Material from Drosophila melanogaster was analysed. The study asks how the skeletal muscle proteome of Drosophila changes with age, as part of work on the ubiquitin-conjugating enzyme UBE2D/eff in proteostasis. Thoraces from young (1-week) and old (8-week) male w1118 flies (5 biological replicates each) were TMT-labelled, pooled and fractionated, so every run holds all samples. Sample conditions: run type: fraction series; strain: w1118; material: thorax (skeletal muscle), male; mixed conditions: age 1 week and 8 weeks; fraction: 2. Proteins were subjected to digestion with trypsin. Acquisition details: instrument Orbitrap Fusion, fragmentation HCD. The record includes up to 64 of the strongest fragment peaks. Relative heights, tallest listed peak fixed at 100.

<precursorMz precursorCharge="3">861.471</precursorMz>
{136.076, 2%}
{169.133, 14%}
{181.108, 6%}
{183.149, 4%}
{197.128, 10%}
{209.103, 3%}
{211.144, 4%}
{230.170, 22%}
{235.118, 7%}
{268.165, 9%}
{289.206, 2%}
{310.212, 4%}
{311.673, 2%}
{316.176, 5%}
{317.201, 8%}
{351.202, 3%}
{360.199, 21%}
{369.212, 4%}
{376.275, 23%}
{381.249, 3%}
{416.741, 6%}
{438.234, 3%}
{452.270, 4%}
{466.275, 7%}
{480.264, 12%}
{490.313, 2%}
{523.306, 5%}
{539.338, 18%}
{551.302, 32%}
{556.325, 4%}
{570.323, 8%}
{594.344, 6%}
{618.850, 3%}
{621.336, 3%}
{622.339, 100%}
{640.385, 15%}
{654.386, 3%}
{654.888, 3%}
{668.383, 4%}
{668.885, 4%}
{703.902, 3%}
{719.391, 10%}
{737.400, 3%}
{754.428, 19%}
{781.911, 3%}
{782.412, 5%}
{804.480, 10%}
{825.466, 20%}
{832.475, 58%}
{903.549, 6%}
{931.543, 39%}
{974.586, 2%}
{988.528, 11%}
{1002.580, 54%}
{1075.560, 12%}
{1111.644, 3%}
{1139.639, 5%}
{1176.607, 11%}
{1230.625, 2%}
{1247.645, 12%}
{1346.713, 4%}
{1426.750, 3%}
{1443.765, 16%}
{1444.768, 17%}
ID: [TMT6plex]-SYAAPIVAHPVATSYANTYK[TMT6plex]
Probability: 99%
PTMs: a TMT 6/10/11-plex tag on the N-terminus and a TMT 6/10/11-plex tag on K20; Calculated mass: 2581.3946 Da; Explained intensity: 91%; Cleavages seen: 19 of 19; Taxon: Drosophila melanogaster; Neutral mass: 2581.391 Da
What each peak is: b4 at 622.339 | b6 at 832.475 | b8 at 1002.580 | b7 at 931.543 | b3 at 551.302 | y1 at 376.275 | intact tag at 230.170 | y5 at 825.466 | y4 at 754.428 | y2 at 539.338 | y11 13C at 1444.768 | y11 at 1443.765 | y3 at 640.385 | int PV-CO at 169.133 | y7 at 1075.560 | y9 at 1247.645 | b2 at 480.264 | y6 at 988.528 | y8 at 1176.607 | int PV at 197.128 | a6 at 804.480 | b5 at 719.391 | int PVA at 268.165 | b1 at 317.201 | b9²⁺ at 570.323 | int HP at 235.118 | a4 at 594.344 | int AH-CO at 181.108 | a7 at 903.549 | a3 at 523.306 | b9 at 1139.639 | y12-H2O²⁺ 13C at 782.412 | y10 at 1346.713 | b11²⁺ 13C at 668.885 | int PI at 211.144 | int PI-CO at 183.149 | b11²⁺ at 668.383 | int PVAT at 369.212 | int PIV at 310.212 | a2 at 452.270 | int AH at 209.103 | y4-NH3 at 737.400 | y11-NH3 at 1426.750 | b12²⁺ at 703.902 | a9 at 1111.644 | y12-H2O²⁺ at 781.911 | int APIV at 381.249 | b10²⁺ at 618.850 | a8 at 974.586 | imm Y at 136.076 | y9-NH3 at 1230.625 | a1 at 289.206